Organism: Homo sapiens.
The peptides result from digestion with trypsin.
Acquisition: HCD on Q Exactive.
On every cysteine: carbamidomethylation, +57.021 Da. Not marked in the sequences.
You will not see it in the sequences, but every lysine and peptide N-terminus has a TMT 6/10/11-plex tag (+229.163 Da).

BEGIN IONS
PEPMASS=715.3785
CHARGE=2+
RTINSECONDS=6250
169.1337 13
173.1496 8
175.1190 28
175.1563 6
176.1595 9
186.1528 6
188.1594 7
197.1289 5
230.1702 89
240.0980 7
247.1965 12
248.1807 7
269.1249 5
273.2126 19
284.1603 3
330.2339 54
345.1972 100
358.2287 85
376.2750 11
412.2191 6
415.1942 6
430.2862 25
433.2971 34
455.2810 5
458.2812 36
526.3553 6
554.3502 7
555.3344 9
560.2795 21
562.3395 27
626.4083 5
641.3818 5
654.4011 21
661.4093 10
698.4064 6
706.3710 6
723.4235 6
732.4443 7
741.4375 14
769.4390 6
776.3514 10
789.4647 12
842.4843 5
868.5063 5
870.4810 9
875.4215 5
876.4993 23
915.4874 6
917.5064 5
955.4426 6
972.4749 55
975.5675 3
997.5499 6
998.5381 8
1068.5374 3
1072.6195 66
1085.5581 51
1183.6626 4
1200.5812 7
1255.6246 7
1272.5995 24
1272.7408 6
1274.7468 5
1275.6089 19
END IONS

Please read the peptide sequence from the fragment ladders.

For precursor m/z 715.3785 and charge 2+: neutral mass 1428.742 Da.

Take water plus a proton (19.018) as the start and read the y series from the C-terminus:
y1 175.1190: +156.1012 = R
y 560.2795: +385.1605 = an unresolved gap
y 776.3514: +216.0719 = a gap that fits D + T, or E + S (order open)
y 875.4215: +99.0701 = V
y 972.4749: +97.0534 = P
y 1085.5581: +113.0832 = L/I
Last y ion to whole peptide (MH+): 344.19 = D with the terminal +229.16

b ions read from the N-terminal end; the starting point is a proton (1.007):
b1 345.1972: +344.1899 = D with the terminal +229.16
b2 458.2812: +113.0840 = L/I
b3 555.3344: +97.0532 = P
b4 654.4011: +99.0667 = V
b5 741.4375: +87.0364 = S
b6 870.4810: +129.0435 = E
b7 998.5381: +128.0571 = Q
From the last b ion to the whole peptide (MH+, less water): 413.20 = an unresolved gap

b 998.5381 plus y 175.1190 differs from the neutral mass plus two protons by 257.10 = a gap that fits A + W, or C(+57.02) + P, or E + Q (order open)

These singly charged ions give only part of the sequence: DLPVSEQ<257.10>R. I and L are not distinguished.

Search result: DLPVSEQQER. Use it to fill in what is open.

Gap 257.10 -> QE (257.101)
Calculated mass 1428.741 Da; observed 1428.742 Da.

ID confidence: 0.99
Matched peaks: 175.1190 [y1+]; 560.2795 [y4+]; 776.3514 [y6+]; 875.4215 [y7+]; 972.4749 [y8+]; 1085.5581 [y9+]; 345.1972 [b1+]; 458.2812 [b2+]; 555.3344 [b3+]; 654.4011 [b4+]; 741.4375 [b5+]; 870.4810 [b6+]; 998.5381 [b7+]; 415.1942 [y3-NH3+]; 955.4426 [y8-NH3+]; 1068.5374 [y9-NH3+]; 723.4235 [b5-H2O+]; 430.2862 [a2+]; 626.4083 [a4+]; 842.4843 [a6+]; 706.3710 [parent-H2O++]; 284.1603 [internal PVS]; 230.1702 [intact tag]
Further peaks fit a co-eluting peptide: QPVSGAVEGK, charge 2, m/z 715.42; its peaks: 376.2750 [y1+]; 433.2971 [y2+]; 455.2810 [b2+]; 554.3502 [b3+]; 562.3395 [y3+]; 641.3818 [b4+]; 661.4093 [y4+]; 698.4064 [b5+]; 732.4443 [y5+]; 769.4390 [b6+]; 789.4647 [y6+]; 868.5063 [b7+]; 876.4993 [y7+]; 975.5675 [y8+]; 997.5499 [b8+]; 1072.6195 [y9+]